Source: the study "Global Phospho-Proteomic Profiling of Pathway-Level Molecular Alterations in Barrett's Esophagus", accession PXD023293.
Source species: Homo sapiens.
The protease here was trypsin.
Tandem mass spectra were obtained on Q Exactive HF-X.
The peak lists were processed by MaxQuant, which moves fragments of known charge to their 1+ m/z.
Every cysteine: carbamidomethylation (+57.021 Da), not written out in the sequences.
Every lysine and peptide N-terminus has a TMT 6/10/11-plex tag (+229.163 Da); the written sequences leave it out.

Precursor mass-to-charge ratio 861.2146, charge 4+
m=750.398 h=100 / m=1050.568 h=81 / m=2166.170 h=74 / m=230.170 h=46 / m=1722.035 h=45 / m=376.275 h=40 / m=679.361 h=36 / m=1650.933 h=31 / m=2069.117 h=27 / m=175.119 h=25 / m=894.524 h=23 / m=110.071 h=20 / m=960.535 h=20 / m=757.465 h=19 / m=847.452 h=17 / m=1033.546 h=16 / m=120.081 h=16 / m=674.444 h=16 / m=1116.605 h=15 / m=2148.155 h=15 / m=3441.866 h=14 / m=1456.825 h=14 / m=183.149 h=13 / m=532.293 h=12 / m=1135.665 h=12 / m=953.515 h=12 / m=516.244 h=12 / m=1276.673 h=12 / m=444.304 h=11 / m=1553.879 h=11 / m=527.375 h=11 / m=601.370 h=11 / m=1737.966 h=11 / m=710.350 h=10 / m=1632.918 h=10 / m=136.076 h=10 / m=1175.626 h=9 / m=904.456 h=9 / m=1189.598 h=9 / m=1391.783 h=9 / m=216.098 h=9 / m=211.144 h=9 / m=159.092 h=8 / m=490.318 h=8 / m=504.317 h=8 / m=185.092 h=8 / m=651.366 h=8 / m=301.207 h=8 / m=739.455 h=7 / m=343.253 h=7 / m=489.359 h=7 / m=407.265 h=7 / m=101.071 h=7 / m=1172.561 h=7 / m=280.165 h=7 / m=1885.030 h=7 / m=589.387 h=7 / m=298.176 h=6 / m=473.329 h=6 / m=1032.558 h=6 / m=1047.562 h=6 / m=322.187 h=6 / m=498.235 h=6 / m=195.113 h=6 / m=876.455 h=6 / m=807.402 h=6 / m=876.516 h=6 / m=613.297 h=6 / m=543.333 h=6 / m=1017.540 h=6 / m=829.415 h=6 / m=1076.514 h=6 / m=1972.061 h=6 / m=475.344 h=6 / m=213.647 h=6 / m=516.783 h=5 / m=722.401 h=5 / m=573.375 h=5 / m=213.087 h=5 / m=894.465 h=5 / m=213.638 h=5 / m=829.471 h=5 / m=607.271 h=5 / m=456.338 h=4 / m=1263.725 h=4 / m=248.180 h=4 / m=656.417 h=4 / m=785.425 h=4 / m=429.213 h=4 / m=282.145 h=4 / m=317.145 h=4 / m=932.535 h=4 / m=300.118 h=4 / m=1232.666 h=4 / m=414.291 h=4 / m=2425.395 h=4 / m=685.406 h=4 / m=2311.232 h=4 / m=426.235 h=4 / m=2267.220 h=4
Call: ASGSFAPISQTPPSFSPPPPLVPPAPEDLRR
Conf.: very strong, 99%
Molecular formula: C155[13C]4H246N39[15N]O45; Mass error: -0.1 ppm; Intensity explained: 64%; Bond coverage: 22 of 30; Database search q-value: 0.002; Protein match: Sorbin and SH3 domain-containing protein 1 (SORBS1, Q9BX66); Measured neutral mass: 3440.829 Da
Peak assignments: 101.071: imm. Q, 120.081: imm. F, 175.119: y1, 183.149: internal PI-CO, 185.092: internal PS, 195.113: internal PP, 211.144: internal PI, 216.098: internal SQ, 230.170: intact tag, 280.165: y4^2, 282.145: internal PPS, 298.176: internal PIS, 301.207: b1, 317.145: internal SQT, 407.265: internal PPLV, 426.235: internal PISQ, 429.213: internal PPSF, 444.304: y3, 504.317: internal PPPLV, 516.244: internal PPSFS, 516.783: y9-H2O^2, 532.293: b4, 601.370: internal PPPPLV, 607.271: internal PPAPED, 613.297: internal PPSFSP, 651.366: a5, 679.361: b5, 722.401: a6, 750.398: b6, 785.425: y6, 847.452: b7, 932.535: a8, 953.515: y8, 960.535: b8, 1032.558: y9-H2O, 1033.546: y9-NH3, 1047.562: b9, 1050.568: y9, 1175.626: b10, 1276.673: b11, 1456.825: y13, 1553.879: y14, 1632.918: y15-H2O, 1650.933: y15, 1737.966: y16, 1885.030: y17, 1972.061: y18, 2069.117: y19, 2148.155: y20-H2O, 2166.170: y20, 2267.220: y21